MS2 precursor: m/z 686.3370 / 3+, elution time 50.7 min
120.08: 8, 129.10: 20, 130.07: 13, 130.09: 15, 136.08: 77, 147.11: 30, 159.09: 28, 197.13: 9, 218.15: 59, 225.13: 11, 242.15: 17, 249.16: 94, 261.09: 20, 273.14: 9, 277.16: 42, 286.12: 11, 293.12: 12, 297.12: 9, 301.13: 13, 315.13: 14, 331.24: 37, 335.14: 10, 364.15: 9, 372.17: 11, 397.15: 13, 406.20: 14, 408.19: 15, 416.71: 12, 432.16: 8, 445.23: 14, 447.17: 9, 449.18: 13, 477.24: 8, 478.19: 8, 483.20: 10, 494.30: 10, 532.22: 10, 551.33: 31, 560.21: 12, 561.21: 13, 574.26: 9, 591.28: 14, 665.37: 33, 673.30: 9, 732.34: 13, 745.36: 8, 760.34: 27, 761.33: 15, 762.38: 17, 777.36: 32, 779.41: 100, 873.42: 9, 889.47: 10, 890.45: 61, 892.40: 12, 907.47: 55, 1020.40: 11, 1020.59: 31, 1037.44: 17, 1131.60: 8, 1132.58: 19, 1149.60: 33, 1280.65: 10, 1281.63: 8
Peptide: LYEANWMELQNNGYIAK
Match confidence: near certain
Alternative assignments: none
Calculated mass: 2055.9724 Da
Taxon: Homo sapiens
Residues the ladder does not order: L1-Y2
Peaks accounted for:
- y1+, 147.11
- y2+, 218.15
- y3+, 331.24
- y4+, 494.30
- y5+, 551.33
- y6+, 665.37
- y7+, 779.41
- y8+, 907.47
- y10+, 1149.60
- y11+, 1280.65
- b2+, 277.16
- b3+, 406.20
- b4+, 477.24
- b5+, 591.28
- b6+, 777.36
- b8+, 1037.44
- y1-H2O+, 129.10
- y1-NH3+, 130.09
- y7-NH3+, 762.38
- y8-NH3+, 890.45
- y10-H2O+, 1131.60
- y10-NH3+, 1132.58
- b5-NH3+, 574.26
- b6-NH3+, 760.34
- a2+, 249.16
- internal LQ, 242.15
- internal ME, 261.09
- internal NW-CO, 273.14
- internal NNG, 286.12
- internal YE, 293.12
- internal EAN-H2O, 297.12
- internal NW, 301.13
- internal EAN, 315.13
- internal NGY, 335.14
- internal YEA, 364.15
- internal ANW, 372.17
- internal WME, 447.17
- internal NNGY, 449.18
- internal NWME, 561.21
- imm. Y, 136.08
- imm. W, 159.09

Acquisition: Derived from Homo sapiens. Digest: trypsin. Peptide fragmentation: HCD.